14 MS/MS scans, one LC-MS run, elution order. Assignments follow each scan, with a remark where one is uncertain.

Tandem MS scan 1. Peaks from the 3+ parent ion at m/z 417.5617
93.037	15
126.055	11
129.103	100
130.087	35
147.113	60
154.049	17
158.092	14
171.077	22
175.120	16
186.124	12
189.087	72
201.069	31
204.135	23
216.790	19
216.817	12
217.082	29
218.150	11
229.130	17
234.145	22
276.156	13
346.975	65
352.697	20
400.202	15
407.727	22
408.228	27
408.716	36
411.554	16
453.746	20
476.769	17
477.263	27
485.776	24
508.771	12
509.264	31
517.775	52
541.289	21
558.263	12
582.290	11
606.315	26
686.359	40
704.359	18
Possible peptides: {"AQRKPETQHR": "uncertain, 60%"}
Fragment matches: 158.092: y1-17; 175.120: y1; 411.554: precursor-18^3; 517.775: y8-17^2; 541.289: y4

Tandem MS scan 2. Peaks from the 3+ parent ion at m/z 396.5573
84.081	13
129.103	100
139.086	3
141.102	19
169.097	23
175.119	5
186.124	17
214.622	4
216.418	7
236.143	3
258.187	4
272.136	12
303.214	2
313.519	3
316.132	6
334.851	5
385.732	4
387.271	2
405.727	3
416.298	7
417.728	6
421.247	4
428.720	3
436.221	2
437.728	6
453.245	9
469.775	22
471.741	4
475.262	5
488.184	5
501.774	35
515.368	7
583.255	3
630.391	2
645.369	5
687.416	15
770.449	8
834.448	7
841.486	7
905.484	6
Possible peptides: {"GKPAM(+15.99)GDVLRK": "secure, 99%"}
Fragment matches: 84.081: imm K-17; 129.103: y1-18; 169.097: b2-17; 186.124: b2; 258.187: y4^2; 303.214: y2; 316.132: PAM(+15.99) internal; 334.851: y9^3; 385.732: y7-64^2; 416.298: y3; 417.728: y7^2; 421.247: y8-64^2; 453.245: y8^2; 469.775: y9-64^2; 488.184: PAM(+15.99)GD internal; 501.774: y9^2; 515.368: y4; 630.391: y5; 687.416: y6; 770.449: y7-64; 834.448: y7; 841.486: y8-64; 905.484: y8

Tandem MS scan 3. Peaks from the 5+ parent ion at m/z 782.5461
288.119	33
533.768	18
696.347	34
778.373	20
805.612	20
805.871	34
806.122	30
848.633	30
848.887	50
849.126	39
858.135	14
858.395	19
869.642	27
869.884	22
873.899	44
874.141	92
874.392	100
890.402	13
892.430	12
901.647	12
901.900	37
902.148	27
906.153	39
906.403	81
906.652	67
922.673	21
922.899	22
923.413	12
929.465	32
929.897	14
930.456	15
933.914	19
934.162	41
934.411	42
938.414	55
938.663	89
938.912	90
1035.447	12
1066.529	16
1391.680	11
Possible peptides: {"SAEETGDARPETAMDHEHM(+15.99)TAAYPVEHSQLETHSK": "outside chance, 30%", "SAEETGDARPETAM(+15.99)DHEHMTAAYPVEHSQLETHSK": "outside chance, 30%"}
Fragment matches, assuming the first: 288.119: b3; 533.768: y9^2; 696.347: y12^2; 929.465: y8; 1066.529: y9; 1391.680: y12

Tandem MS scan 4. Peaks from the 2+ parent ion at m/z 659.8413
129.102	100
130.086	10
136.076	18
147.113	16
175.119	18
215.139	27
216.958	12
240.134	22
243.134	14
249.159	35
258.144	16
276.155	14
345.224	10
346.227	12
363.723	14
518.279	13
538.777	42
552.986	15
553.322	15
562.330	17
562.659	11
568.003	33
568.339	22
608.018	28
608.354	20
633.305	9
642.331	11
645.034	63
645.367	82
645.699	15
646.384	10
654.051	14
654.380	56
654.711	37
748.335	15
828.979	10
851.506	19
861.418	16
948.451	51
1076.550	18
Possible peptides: {"LEKSIDDLEEK": "secure, 99%"}
Fragment matches: 129.102: y1-18; 130.086: y1-17; 147.113: y1; 215.139: a2; 243.134: b2; 258.144: y2-18; 276.155: y2; 518.279: y4; 538.777: y9^2; 633.305: y5; 748.335: y6; 861.418: y7; 948.451: y8; 1076.550: y9

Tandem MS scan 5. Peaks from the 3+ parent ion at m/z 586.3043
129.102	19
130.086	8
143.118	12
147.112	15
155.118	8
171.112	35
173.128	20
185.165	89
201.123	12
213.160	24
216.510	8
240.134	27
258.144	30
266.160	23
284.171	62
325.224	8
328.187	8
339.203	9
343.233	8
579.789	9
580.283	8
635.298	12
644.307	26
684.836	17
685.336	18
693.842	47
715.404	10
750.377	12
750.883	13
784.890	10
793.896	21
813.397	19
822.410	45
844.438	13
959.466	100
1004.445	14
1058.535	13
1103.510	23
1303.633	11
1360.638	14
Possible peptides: {"LGSLVENNERVFDHK": "secure, 99%"}
Fragment matches: 129.102: y1-18; 130.086: y1-17; 143.118: a2; 147.112: y1; 171.112: b2; 173.128: SL-28 internal; 201.123: SL internal; 240.134: b3-18; 258.144: b3; 266.160: y2-18; 284.171: y2; 579.789: y9^2; 635.298: y10-18^2; 644.307: y10^2; 684.836: y11-18^2; 685.336: y11-18^2 13C; 693.842: y11^2; 750.377: y12^2; 750.883: y12^2 13C; 784.890: y13-18^2; 793.896: y13^2; 813.397: y14-18^2; 822.410: y14^2
Further peaks fit a co-eluting peptide: LVDEEPQLTK, charge 2, m/z 586.32; its peaks: 213.160: b2; 328.187: b3; 844.438: y7; 959.466: y8; 1058.535: y9

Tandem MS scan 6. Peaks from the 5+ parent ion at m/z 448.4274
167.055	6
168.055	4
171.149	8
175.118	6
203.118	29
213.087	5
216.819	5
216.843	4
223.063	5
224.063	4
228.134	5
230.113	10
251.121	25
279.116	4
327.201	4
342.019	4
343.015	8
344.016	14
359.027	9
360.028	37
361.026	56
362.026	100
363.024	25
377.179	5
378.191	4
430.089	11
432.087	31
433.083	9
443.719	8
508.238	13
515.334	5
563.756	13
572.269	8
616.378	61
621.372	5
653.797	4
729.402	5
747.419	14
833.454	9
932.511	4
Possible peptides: {"GILHLSPDVYQEMEASRHR": "probable, 90%"}
Fragment matches: 175.118: y1; 378.191: y6^2; 443.719: y7^2; 508.238: y8^2; 563.756: y9-17^2; 572.269: y9^2; 621.372: b6; 653.797: y10^2; 833.454: b8; 932.511: b9

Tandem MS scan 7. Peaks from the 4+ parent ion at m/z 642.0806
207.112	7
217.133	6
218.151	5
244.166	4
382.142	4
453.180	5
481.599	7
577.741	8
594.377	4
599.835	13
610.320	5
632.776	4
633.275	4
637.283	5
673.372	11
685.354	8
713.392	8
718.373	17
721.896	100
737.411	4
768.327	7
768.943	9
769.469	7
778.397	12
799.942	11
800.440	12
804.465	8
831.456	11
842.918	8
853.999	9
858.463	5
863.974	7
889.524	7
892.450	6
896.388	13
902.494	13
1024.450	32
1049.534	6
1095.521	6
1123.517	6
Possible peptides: {"RSYETMAGAGVPFSANGRPLASGIR": "probable, 90%"}
Fragment matches: 481.599: y14^3; 599.835: y12^2; 637.283: b5; 673.372: y13^2; 713.392: y14-17^2; 721.896: y14^2; 768.327: b6; 799.942: y16^2; 800.440: y16^2 13C; 863.974: y18^2; 896.388: b8; 1024.450: b10; 1095.521: a11; 1123.517: b11
Further peaks fit a co-eluting peptide: SFM(+15.99)ALSQDIQK, charge 2, m/z 642.32; its peaks: 382.142: b3; 453.180: b4; 718.373: y6; 831.456: y7; 902.494: y8; 1049.534: y9

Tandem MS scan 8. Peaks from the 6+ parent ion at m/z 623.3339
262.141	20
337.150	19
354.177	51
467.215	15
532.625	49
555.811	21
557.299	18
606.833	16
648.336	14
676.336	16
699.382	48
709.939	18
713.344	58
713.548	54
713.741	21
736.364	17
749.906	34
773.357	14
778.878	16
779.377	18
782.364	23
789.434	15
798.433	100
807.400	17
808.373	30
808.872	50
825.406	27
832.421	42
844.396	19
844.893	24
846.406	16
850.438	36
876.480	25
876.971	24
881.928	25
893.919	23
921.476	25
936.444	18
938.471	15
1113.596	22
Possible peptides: {"LEGEFKQPIAVSSMPQQIGVPTSSLTQVVHSAGRR": "uncertain, 60%"}
Fragment matches: 354.177: PQQ internal; 532.625: y15^3; 555.811: y10^2; 557.299: b10^2; 606.833: b11^2; 699.382: y13^2; 749.906: y14^2; 789.434: y15-18^2; 798.433: y15^2; 832.421: b7; 876.480: y17^2; 1113.596: b10

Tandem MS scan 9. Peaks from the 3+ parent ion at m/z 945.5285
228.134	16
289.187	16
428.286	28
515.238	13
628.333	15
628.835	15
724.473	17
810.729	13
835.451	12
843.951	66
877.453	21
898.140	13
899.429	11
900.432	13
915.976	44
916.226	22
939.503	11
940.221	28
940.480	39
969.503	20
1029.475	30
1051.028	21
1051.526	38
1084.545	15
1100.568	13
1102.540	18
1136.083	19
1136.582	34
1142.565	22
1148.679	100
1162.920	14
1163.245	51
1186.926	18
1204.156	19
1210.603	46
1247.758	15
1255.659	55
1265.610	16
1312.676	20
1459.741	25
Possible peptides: {"RNAAENMLEILGFKVPQAQPAKPALK": "probable, 90%"}
Fragment matches: 428.286: y4; 515.238: b9^2; 628.333: b11^2; 628.835: b11^2 13C; 724.473: y7; 835.451: b15-17^2; 843.951: b15^2; 900.432: b8; 1029.475: b9; 1142.565: b10; 1148.679: y11; 1204.156: b22^2; 1247.758: y12; 1255.659: b11; 1312.676: b12; 1459.741: b13

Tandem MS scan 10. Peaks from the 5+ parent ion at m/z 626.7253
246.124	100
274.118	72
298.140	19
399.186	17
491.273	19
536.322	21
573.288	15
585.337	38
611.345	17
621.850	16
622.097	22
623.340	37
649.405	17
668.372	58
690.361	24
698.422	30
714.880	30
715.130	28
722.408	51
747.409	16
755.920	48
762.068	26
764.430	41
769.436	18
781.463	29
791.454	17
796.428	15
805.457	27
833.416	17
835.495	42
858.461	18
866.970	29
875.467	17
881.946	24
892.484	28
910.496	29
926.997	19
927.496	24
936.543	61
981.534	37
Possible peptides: {"SWVDEKTPWTTRYGSIAGLAELGHDVIK": "probable, 90%"}
Fragment matches: 246.124: a2; 274.118: b2; 491.273: y9^2; 611.345: y5; 668.372: y6; 762.068: y21^3; 764.430: y7-17; 781.463: y7; 892.484: y8-18; 910.496: y8; 981.534: y9

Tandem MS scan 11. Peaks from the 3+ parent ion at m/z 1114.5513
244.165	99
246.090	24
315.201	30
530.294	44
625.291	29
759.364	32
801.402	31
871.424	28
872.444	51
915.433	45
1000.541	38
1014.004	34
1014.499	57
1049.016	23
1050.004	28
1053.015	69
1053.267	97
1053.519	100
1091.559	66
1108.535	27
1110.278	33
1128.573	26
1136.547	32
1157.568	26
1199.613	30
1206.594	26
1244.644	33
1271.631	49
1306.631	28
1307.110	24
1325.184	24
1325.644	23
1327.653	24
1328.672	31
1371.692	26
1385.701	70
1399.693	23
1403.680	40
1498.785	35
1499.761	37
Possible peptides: {"YNEWTWELRSHVLDLQNQLDNQIQNGK": "uncertain, 60%"}
Fragment matches: 915.433: b14^2; 1108.535: precursor-18^3; 1271.631: y11; 1399.693: y12

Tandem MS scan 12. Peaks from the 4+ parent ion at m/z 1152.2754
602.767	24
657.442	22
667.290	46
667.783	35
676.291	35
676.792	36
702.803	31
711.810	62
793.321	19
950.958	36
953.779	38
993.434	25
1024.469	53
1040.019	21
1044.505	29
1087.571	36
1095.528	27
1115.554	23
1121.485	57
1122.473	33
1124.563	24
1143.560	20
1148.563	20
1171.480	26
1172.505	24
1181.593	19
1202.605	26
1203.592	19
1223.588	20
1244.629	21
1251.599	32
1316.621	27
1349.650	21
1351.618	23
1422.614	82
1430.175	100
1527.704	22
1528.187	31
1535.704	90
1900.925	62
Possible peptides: {"ADPDHQESLQTEAIPDPMEGEQTWPTEEELDEADDLLKQR": "probable, 90%"}
Fragment matches: 602.767: b11-18^2; 657.442: y5; 667.290: b12-18^2; 667.783: b12-17^2; 676.291: b12^2; 676.792: b12^2 13C; 702.803: b13-18^2; 711.810: b13^2; 793.321: b7; 950.958: y16^2; 953.779: y24^3; 993.434: b9; 1024.469: y26^3; 1087.571: y9; 1121.485: b10; 1202.605: y10; 1251.599: y21^2; 1422.614: b13; 1430.175: y24^2; 1527.704: y26-17^2; 1535.704: b14; 1900.925: y16

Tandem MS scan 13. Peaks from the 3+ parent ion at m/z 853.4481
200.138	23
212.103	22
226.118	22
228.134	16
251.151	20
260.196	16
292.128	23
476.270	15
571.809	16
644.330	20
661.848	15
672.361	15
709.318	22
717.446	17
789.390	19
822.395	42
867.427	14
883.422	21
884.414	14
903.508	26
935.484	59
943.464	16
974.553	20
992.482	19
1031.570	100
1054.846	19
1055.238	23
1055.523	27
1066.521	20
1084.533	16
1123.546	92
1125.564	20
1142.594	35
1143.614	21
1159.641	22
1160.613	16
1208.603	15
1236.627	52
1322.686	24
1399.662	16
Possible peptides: {"IDLDHDLIMGIYQGAADLKSELK": "secure, 99%"}
Fragment matches: 260.196: y2; 292.128: YQ internal; 476.270: y4; 571.809: y11-17^2; 661.848: y12^2; 709.318: b6; 717.446: y6; 822.395: b7; 903.508: y8; 935.484: b8; 974.553: y9; 1031.570: y10; 1066.521: b9; 1123.546: b10; 1142.594: y11-17; 1159.641: y11; 1236.627: b11; 1322.686: y12

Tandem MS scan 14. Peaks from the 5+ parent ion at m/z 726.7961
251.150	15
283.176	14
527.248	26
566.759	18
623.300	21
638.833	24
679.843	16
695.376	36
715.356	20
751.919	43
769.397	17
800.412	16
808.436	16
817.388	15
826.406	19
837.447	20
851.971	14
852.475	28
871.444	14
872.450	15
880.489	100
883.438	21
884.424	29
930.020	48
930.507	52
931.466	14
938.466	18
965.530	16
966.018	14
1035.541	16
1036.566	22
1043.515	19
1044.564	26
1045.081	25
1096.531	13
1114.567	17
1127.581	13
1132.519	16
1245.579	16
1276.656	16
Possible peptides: {"SEVTGTKDQADLLALGTAVGSILLYSTVRGELHSK": "probable, 90%"}
Fragment matches: 251.150: LH internal; 566.759: b11^2; 623.300: b12^2; 638.833: y11^2; 679.843: b13^2; 695.376: y12^2; 715.356: b14^2; 751.919: y13^2; 800.412: b16^2; 808.436: y7-18; 851.971: y15^2; 852.475: y15^2 13C; 880.489: y16^2; 930.020: y17^2; 965.530: y18^2; 1044.564: y20^2; 1132.519: b11; 1245.579: b12; 1276.656: y11

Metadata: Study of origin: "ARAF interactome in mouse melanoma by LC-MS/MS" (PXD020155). The sample material stems from Mus musculus. The study asks which proteins bind ARAF in NRAS-mutated mouse melanoma cells. Endogenous ARAF was immunoprecipitated from ARAF-only cells (BRAF and CRAF double knockout, 5 replicates) and from control cells with shRNA knockdown of ARAF (4 replicates). The immune complexes were compared by label-free quantitative LC-MS/MS. NP40 lysis; anti-ARAF immunoprecipitation with protein-A magnetic beads; on-bead trypsin/LysC digestion; C18 StageTip desalting; nanoLC on a 50 cm C18 column; Q Exactive HF-X, data-dependent top-20 HCD, label-free. The protease here was trypsin. Instrument and fragmentation method: Q Exactive HF-X, HCD.